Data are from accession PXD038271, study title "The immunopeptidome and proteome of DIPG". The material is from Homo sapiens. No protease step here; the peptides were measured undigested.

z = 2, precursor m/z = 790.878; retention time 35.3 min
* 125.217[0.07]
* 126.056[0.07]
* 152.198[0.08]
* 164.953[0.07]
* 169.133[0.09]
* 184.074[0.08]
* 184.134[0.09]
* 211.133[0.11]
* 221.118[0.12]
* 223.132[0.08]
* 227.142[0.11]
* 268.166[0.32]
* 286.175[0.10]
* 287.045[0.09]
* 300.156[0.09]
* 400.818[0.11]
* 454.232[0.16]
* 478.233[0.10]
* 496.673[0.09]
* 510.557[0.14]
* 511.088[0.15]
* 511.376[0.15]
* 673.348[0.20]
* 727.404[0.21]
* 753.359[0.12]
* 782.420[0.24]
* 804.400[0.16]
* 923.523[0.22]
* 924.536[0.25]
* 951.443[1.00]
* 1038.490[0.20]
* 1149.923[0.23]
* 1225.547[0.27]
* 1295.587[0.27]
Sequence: ATIADASPTSTSKAME (probable, 90%)
Cleavages seen: 5 of 15
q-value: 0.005
Observed mass: 1579.741 Da
Peaks accounted for: 268.166 = b3-H2O, 286.175 = b3, 300.156 = internal-IAD, 454.232 = b5-H2O, 478.233 = y4, 753.359 = y7, 951.443 = y9, 1038.490 = y10, 1295.587 = y13